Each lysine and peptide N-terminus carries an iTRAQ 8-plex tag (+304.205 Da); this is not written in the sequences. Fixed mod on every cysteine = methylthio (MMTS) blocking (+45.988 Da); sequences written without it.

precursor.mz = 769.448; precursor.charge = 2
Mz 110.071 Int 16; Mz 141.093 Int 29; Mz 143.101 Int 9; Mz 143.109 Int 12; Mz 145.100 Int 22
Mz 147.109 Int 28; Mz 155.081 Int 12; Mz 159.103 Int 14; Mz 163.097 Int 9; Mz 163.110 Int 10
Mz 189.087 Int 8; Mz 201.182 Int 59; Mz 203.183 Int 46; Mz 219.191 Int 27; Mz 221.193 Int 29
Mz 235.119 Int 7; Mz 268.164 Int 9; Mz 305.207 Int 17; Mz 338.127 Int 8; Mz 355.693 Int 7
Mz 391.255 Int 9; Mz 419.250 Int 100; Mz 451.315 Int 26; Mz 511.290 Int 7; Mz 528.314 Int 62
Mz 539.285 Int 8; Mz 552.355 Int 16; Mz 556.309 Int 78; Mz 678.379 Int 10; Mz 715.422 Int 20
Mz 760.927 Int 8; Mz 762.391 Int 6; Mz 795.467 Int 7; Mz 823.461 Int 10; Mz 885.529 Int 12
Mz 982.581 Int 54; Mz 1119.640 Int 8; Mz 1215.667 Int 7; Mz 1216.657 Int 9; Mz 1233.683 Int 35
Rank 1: NHPGIYTK (prob. 0.99)
Modified residues: only the fixed ones
Elemental formula: C56[13C]14H112N18[15N]2O18
Monoisotopic mass: 1536.8874 Da
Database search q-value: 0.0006
Observed mass: 1536.881 Da
Peak annotations:
y1: 451.315
y2: 552.355
y3: 715.422
y5: 885.529
y6: 982.581
y7: 1119.640
b1: 419.250
b2: 556.309
b4++: 355.693
b5: 823.461
b2-NH3: 539.285
a1: 391.255
a2: 528.314
a5: 795.467
p-NH3++: 760.927
PG internal: 155.081
HP internal: 235.119
PGI internal: 268.164
imm(H): 110.071
whole tag: 305.207

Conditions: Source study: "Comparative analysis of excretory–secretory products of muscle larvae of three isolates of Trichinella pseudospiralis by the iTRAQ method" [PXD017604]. The material is from Trichinella pseudospiralis. The sample was digested using trypsin. Instrument of acquisition: Q Exactive.